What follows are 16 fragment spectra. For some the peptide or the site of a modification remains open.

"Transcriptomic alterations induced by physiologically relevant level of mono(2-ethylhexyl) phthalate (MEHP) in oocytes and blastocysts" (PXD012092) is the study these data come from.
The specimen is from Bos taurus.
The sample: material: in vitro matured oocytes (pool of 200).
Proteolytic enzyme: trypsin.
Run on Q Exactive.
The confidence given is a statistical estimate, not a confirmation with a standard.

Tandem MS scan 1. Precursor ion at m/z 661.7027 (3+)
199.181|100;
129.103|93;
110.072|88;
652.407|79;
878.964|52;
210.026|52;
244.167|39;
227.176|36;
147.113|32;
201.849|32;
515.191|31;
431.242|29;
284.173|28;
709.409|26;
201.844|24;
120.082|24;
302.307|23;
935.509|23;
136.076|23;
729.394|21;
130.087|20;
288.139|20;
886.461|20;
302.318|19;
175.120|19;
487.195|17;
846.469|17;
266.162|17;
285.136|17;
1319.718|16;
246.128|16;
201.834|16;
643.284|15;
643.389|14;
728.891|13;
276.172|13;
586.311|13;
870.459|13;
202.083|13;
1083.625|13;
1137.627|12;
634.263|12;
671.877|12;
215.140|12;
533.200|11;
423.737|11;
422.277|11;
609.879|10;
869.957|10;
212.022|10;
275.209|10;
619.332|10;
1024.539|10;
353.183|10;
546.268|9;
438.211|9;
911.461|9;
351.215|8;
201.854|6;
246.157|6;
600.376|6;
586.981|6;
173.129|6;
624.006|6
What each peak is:
110.072  H immonium
120.082  F immonium
129.103  y1-H2O
130.087  y1-NH3
147.113  y1
199.181  a2
202.083  int GSG
227.176  b2
275.209  y2
288.139  int GMV
422.277  y3
423.737  y7++
586.311  y17+++
624.006  y18+++
709.409  y6
728.891  y13++
729.394  y13++ M+1
846.469  y7
869.957  y17-H2O++
870.459  y17-NH3++
878.964  y17++
935.509  y18++
1024.539  b11
1137.627  b12
1319.718  y12
Suggested sequence: ILGSGVHSSSVLHGMVFKK, probability 99%
Formula: C89H147N25O24S | Mass error: +4.6 ppm

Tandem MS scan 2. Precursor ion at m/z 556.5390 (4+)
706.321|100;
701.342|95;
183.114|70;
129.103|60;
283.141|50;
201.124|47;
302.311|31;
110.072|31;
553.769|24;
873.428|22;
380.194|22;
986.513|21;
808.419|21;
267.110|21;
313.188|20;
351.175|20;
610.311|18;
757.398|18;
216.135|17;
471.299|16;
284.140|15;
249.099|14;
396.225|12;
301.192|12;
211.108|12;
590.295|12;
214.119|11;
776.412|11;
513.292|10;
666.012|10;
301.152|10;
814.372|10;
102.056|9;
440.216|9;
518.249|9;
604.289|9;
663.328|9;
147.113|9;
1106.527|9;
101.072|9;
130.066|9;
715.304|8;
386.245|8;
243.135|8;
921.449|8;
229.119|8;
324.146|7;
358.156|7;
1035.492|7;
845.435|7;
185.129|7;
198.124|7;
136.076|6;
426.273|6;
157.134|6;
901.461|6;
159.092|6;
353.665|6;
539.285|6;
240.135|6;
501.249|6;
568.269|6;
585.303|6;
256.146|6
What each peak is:
101.072  Q immonium
102.056  a1
110.072  H immonium
129.103  y1-H2O
147.113  y1
159.092  W immonium
201.124  a2
211.108  b2-H2O
229.119  b2
313.188  int SKP
353.665  y6++
380.194  int LEH
518.249  y9++
539.285  y14+++
553.769  y10++
590.295  b5-H2O
610.311  y11++
706.321  y6
808.419  y14++
873.428  b7-H2O
921.449  y8
986.513  b8-H2O
1035.492  y9
1106.527  y10
Suggested sequence: EVLEHPWIIANSKPSSC(+57.02)QK, probability 90%
Formula: C98H155N27O30S | Mass error: +5.2 ppm | Organism: Bos taurus

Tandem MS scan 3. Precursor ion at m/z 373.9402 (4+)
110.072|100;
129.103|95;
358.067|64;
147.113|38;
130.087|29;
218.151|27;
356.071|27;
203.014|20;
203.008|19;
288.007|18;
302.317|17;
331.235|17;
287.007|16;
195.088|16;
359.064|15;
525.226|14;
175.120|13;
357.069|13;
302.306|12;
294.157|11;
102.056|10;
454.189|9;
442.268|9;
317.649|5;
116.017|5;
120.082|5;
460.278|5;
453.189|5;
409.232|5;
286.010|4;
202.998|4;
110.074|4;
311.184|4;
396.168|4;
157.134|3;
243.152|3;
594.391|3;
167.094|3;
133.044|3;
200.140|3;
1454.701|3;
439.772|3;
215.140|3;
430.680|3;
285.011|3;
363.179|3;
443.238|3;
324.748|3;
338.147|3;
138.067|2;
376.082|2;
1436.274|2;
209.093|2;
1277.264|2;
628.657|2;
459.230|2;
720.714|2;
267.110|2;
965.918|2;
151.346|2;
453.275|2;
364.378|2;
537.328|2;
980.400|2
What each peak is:
102.056  E immonium
110.072  H immonium
129.103  y1-H2O
130.087  y1-NH3
133.044  C(cam) immonium
147.113  y1
167.094  a2
195.088  b2
200.140  y2-H2O
218.151  y2
294.157  b3
331.235  y3
338.147  int AHE
396.168  b7++
442.268  y4-H2O
453.189  b8++
454.189  b4
460.278  y4
525.226  b5
Suggested sequence: HGVC(+57.02)AHENKELAK, probability 99%
Formula: C62H101N21O20S | Mass error: +4.3 ppm | Organism: Bos taurus

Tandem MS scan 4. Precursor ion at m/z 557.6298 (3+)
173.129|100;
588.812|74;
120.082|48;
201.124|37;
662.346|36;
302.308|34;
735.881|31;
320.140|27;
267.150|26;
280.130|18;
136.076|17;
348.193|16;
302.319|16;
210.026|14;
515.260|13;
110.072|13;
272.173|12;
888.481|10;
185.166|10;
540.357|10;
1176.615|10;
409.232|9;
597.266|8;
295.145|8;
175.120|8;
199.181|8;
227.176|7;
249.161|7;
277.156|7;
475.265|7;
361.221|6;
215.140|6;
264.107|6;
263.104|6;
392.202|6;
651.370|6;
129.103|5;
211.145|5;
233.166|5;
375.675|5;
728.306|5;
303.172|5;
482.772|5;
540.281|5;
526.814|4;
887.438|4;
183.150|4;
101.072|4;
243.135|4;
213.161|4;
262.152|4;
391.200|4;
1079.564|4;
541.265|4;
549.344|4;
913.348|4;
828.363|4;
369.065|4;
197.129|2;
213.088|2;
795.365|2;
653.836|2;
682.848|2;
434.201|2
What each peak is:
110.072  H immonium
120.082  F immonium
173.129  a2
175.120  y1
201.124  b2
213.088  int PD
267.150  int FF-CO
272.173  y2
295.145  int FF
348.193  b3
392.202  y3-NH3
409.232  y3
482.772  y8++
540.281  y9++
588.812  y10++
651.370  y5
653.836  y11-NH3++
662.346  y11++
735.881  y12++
1079.564  y9
1176.615  y10
Suggested sequence: SLFFPDEAINKHPR, probability 99%
Formula: C77H115N21O21 | Mass error: +5.9 ppm | Organism: Bos taurus

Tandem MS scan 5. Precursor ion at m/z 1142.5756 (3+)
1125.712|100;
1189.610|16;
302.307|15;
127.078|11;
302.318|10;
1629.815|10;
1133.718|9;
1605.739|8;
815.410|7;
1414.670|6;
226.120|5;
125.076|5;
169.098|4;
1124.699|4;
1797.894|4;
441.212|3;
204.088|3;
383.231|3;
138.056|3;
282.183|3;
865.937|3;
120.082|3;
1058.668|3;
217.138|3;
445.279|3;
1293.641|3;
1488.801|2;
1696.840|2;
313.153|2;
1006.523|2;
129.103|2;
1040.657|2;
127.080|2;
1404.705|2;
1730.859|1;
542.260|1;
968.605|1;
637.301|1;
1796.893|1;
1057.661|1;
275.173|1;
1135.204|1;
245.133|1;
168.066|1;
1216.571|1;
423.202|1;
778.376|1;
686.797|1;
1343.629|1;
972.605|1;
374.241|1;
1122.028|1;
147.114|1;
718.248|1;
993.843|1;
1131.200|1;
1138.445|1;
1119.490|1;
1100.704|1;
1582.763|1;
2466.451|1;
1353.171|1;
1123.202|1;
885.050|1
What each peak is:
120.082  F immonium
129.103  y1-H2O
147.114  y1
275.173  y2
282.183  int PAI
313.153  int PQS
374.241  y3
383.231  int PAIT
441.212  int PQSQ
445.279  y4
637.301  b5
815.410  y16++
865.937  y17++
1006.523  y20++
1189.610  y12
1343.629  b11
1404.705  y14
1414.670  b12
1582.763  b14
1629.815  y16
1730.859  y17
1796.893  b16
Suggested sequence: FFNEVFKDSTQAPAITPQSQPASTDSSVAVQK, probability 90%
Formula: C151H233N39O52 | Mass error: +7.7 ppm | Organism: Bos taurus

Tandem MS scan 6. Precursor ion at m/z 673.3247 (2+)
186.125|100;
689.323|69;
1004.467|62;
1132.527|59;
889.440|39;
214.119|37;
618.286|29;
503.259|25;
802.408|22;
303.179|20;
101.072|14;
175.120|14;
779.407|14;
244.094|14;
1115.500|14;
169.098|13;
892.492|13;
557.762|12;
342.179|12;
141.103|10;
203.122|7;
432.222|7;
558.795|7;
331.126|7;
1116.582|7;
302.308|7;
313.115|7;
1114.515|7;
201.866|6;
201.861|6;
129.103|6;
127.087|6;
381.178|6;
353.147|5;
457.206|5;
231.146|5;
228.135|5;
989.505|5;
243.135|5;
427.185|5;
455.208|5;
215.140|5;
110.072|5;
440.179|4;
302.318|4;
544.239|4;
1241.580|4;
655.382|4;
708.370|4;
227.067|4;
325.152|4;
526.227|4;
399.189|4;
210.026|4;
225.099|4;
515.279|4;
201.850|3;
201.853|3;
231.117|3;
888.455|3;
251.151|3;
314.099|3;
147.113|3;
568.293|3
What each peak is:
101.072  Q immonium
175.120  y1
186.125  a2
214.119  b2
228.135  int VQ
244.094  int QD
303.179  y2
313.115  int QDS-H2O
325.152  b3-NH3
331.126  int QDS
342.179  b3
432.222  y3
440.179  b4-NH3
457.206  b4
503.259  y4
526.227  b5-H2O
544.239  b5
557.762  y10-H2O++
618.286  y5
689.323  y6
802.408  y7
889.440  y8
1004.467  y9
1114.515  y10-H2O
1115.500  y10-NH3
1132.527  y10
Suggested sequence: NVQDSIADAEQR, probability 99%
Formula: C53H88N18O23 | Mass error: +5.8 ppm | Organism: Bos taurus

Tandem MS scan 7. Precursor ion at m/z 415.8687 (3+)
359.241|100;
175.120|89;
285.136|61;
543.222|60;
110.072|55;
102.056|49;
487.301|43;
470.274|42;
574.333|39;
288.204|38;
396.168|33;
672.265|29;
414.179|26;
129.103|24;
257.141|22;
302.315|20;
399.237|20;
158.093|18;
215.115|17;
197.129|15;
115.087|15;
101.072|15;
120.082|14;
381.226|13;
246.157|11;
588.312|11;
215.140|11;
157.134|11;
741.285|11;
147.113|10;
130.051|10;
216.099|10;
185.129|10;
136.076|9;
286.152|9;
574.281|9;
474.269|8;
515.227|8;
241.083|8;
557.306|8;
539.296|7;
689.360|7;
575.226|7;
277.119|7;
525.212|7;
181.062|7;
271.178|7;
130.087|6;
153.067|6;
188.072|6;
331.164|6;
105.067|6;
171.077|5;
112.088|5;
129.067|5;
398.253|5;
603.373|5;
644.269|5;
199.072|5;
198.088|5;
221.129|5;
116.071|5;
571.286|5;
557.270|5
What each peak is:
101.072  Q immonium
102.056  E immonium
110.072  H immonium
112.088  R-NH3 immonium
120.082  F immonium
157.134  int AL-CO
158.093  y1-NH3
175.120  y1
185.129  int AL
198.088  int SQ-H2O
216.099  int SQ
257.141  a2
271.178  y2-NH3
277.119  int FE
285.136  b2
288.204  y2
359.241  y3
396.168  b3-H2O
414.179  b3
470.274  y4-NH3
487.301  y4
515.227  a4
525.212  b4-H2O
543.222  b4
557.306  y5-NH3
574.333  y5
644.269  a5
672.265  b5
741.285  b6-H2O
Suggested sequence: HFEEESQALR, probability 99%
Formula: C53H80N16O19 | Mass error: +4.6 ppm

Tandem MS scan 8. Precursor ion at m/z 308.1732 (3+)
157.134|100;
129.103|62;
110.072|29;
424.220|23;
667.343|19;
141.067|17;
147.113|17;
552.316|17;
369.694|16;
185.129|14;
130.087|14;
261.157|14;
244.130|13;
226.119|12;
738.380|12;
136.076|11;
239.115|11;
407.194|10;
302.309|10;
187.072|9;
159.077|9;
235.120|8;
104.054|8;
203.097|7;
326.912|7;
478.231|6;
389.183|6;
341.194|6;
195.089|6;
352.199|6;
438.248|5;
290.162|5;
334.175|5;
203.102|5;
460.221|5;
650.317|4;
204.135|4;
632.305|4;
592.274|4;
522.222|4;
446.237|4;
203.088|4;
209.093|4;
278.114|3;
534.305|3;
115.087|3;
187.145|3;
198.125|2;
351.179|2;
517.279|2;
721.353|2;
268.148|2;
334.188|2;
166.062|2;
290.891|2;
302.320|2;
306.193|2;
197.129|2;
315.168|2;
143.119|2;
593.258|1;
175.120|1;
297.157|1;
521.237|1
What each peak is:
129.103  y1-H2O
130.087  y1-NH3
136.076  Y immonium
147.113  y1
157.134  a2
159.077  int AD-CO
185.129  b2
187.072  int AD
244.130  y2-NH3
261.157  y2
268.148  y4-NH3++
278.114  int YN
315.168  int ADK
334.175  y5++
369.694  y6++
407.194  y3-NH3
424.220  y3
478.231  int ADKY
521.237  int DKYN
534.305  y4-H2O
552.316  y4
650.317  y5-NH3
667.343  y5
721.353  y6-NH3
738.380  y6
Suggested sequence: AIADKYNK, probability 99%
Formula: C41H67N11O13 | Mass error: +6.3 ppm | Organism: Bos taurus

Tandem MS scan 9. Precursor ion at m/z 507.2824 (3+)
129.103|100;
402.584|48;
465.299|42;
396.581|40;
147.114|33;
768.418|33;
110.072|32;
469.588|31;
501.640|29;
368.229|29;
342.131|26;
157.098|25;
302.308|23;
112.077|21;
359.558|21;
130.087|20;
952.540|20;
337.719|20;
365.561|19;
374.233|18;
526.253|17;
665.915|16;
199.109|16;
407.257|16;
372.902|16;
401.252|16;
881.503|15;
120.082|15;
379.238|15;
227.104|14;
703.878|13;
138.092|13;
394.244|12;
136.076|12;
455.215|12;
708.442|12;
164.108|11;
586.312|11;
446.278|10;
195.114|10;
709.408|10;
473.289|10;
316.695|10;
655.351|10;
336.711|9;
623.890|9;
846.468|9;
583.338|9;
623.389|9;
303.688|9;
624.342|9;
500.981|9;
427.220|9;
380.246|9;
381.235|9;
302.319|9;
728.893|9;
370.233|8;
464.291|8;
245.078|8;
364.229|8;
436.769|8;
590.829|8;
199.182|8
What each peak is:
110.072  H immonium
129.103  y1-H2O
130.087  y1-NH3
147.114  y1
427.220  a4
446.278  y3
455.215  b4
469.588  y12+++
583.338  y4
590.829  y10++
655.351  y11++
703.878  y12++
768.418  y6
881.503  y7
952.540  y8
Suggested sequence: LPEDIALGQHWLK, probability 99%
Formula: C71H110N18O19 | Mass error: +3.9 ppm | Organism: Bos taurus

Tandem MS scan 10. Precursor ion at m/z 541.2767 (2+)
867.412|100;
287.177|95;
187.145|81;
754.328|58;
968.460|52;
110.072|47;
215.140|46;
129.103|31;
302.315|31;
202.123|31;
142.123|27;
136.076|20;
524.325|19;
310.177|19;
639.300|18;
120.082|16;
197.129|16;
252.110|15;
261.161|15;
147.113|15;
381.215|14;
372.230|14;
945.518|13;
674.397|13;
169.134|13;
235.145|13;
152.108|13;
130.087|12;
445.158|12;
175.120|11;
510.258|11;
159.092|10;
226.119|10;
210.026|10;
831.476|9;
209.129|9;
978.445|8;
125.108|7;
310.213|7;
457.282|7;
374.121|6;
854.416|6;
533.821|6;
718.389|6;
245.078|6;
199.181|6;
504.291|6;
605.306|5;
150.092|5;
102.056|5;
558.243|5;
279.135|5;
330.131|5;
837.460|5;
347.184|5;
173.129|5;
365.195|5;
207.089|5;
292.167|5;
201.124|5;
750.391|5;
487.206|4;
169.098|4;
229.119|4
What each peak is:
102.056  E immonium
129.103  y1-H2O
130.087  y1-NH3
136.076  Y immonium
147.113  y1
187.145  a2
197.129  b2-H2O
201.124  int LD-CO
215.140  b2
229.119  int LD
245.078  int DE
292.167  y2-H2O
310.177  y2
310.213  b3-H2O
330.131  int EEA
374.121  int DEE
381.215  y3
445.158  int DEEA
487.206  int LDEE
510.258  y4
639.300  y5
754.328  y6
867.412  y7
968.460  y8
Suggested sequence: LTLDEEAYK, probability 99%
Formula: C48H76N10O18 | Mass error: +4.6 ppm | Organism: Bos taurus

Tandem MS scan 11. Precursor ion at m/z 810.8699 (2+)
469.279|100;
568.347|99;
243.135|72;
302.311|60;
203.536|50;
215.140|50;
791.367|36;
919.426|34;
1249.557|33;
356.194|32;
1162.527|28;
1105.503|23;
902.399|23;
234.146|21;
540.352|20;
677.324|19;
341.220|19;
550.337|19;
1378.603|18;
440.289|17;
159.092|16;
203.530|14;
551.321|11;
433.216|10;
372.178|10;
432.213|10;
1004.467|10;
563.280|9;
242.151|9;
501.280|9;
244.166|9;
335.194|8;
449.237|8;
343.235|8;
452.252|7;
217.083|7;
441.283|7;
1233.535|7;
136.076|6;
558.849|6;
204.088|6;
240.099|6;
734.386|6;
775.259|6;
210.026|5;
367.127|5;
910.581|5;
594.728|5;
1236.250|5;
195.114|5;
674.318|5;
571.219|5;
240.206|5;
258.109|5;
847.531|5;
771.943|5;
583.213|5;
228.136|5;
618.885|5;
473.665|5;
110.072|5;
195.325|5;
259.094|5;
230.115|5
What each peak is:
159.092  W immonium
215.140  a2
234.146  y2
243.135  b2
335.194  y3
372.178  b3
432.213  y4-NH3
449.237  y4
563.280  y5
677.324  y6
791.367  y7
902.399  y8-NH3
919.426  y8
1105.503  y9
1162.527  y10
1249.557  y11
1378.603  y12
Suggested sequence: LEESGWQNNNNTSK, probability 99%
Formula: C66H101N21O27 | Mass error: +4.7 ppm | Organism: Bos taurus

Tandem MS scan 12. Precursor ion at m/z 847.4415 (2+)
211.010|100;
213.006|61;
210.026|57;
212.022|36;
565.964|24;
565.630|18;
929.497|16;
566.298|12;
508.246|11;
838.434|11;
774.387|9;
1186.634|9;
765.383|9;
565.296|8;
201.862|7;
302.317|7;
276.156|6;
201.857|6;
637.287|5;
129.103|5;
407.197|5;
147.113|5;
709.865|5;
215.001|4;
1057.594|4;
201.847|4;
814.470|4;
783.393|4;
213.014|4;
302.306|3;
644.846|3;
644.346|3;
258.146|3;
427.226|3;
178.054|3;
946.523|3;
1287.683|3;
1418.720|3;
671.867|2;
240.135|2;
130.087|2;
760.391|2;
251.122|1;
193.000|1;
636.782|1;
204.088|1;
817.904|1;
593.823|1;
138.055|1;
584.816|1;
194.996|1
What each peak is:
129.103  y1-H2O
130.087  y1-NH3
147.113  y1
258.146  y2-H2O
276.156  y2
407.197  y3
508.246  y4
584.816  b11-H2O++
593.823  b11++
637.287  y5
644.346  b12++
644.846  b12++ M+1
709.865  b13++
765.383  b14-H2O++
774.387  b14++
838.434  precursor-H2O++
1057.594  b10
1186.634  b11
1287.683  b12
1418.720  b13
Suggested sequence: DALTAEKSKIETMEK, probability 55%; alternatively DALTAEKSKIETEMK, probability 20%; alternatively none of these, probability 25%
The peaks leave doubt about the order of one residue pair.

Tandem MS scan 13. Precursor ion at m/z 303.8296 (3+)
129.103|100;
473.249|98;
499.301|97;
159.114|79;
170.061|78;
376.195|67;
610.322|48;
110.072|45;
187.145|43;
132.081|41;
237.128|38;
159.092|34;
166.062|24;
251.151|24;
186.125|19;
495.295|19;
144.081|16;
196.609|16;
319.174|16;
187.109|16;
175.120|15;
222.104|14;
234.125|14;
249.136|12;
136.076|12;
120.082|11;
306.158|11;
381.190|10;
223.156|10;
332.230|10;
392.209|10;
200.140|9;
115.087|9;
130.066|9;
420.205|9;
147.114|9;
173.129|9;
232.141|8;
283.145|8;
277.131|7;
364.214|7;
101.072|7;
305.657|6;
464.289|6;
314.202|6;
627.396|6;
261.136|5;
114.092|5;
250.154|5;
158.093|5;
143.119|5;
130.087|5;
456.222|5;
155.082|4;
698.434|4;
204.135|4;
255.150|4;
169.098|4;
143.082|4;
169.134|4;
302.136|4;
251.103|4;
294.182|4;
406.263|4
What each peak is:
110.072  H immonium
158.093  y1-NH3
159.092  W immonium
175.120  y1
232.141  y2
237.128  y5++
305.657  y6++
319.174  y3
376.195  y4
456.222  y5-NH3
473.249  y5
Suggested sequence: WIHPGSGR, probability 99%
Formula: C41H60N14O10 | Mass error: +5.8 ppm | Organism: Bos taurus

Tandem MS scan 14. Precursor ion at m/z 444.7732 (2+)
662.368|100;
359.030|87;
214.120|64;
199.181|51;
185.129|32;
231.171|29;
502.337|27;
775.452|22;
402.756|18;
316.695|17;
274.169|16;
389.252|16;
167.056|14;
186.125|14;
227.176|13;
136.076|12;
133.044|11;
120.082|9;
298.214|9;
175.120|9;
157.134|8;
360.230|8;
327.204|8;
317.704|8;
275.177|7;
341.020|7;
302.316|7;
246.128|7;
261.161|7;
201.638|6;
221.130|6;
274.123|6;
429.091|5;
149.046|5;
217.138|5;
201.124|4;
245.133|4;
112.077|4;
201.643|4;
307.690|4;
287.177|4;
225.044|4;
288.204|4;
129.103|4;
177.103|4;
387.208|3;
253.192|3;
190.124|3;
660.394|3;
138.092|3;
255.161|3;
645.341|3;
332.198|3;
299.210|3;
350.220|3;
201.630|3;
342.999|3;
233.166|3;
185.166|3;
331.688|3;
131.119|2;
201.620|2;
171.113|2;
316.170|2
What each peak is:
133.044  C(cam) immonium
175.120  y1
199.181  a2
227.176  b2
288.204  y2
331.688  y5++
387.208  b3
389.252  y3
502.337  y4
645.341  y5-NH3
662.368  y5
775.452  y6
Suggested sequence: LLC(+57.02)LTLR, probability 99%
Formula: C39H73N11O10S | Mass error: +6.3 ppm | Organism: Bos taurus

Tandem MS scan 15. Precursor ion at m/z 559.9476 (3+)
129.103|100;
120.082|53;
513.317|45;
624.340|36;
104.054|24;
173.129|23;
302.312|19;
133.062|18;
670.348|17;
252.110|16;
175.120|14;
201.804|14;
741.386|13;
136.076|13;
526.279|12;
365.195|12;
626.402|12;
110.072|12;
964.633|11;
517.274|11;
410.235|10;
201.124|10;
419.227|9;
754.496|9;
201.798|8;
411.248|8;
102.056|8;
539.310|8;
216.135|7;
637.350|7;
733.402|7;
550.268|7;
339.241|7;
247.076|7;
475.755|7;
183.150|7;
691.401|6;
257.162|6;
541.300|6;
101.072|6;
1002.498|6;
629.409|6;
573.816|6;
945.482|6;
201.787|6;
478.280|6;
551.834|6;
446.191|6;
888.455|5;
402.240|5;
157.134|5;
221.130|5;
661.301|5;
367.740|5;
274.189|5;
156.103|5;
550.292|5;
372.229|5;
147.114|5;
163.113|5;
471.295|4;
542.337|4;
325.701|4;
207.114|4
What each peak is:
101.072  Q immonium
102.056  E immonium
104.054  M immonium
110.072  H immonium
120.082  F immonium
175.120  y1
216.135  b2
257.162  y2-NH3
274.189  y2
365.195  int QHV
411.248  y3
539.310  y4
670.348  y5
741.386  y6
888.455  y7
1002.498  y8
Suggested sequence: SKESLMNFAMQHVR, probability 99%
Formula: C71H116N22O21S2 | Mass error: +4.9 ppm

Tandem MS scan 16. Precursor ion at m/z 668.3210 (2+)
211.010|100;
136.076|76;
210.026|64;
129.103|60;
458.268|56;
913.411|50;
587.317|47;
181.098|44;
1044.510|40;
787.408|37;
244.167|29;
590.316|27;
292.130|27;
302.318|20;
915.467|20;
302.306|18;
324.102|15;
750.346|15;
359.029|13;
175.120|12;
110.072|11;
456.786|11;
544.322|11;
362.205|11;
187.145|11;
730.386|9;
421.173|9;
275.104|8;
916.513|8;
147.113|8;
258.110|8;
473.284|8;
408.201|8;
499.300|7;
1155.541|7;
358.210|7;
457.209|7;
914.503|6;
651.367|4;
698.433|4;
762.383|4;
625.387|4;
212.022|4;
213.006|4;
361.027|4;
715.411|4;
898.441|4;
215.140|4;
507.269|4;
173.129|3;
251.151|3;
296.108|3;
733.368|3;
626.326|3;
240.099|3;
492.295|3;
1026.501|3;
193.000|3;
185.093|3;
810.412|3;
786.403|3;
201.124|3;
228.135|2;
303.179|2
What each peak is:
136.076  Y immonium
175.120  y1
240.099  int GEA-H2O
258.110  int GEA
275.104  b2-NH3
292.130  b2
303.179  y2
421.173  b3
473.284  y4
544.322  y5
730.386  y7
787.408  y8
898.441  y9-NH3
915.467  y9
1026.501  y10-H2O
1044.510  y10
1155.541  y11-NH3
Suggested sequence: YQEQGGEAGLQR, probability 99%
Formula: C55H86N18O21 | Mass error: +4.5 ppm | Organism: Bos taurus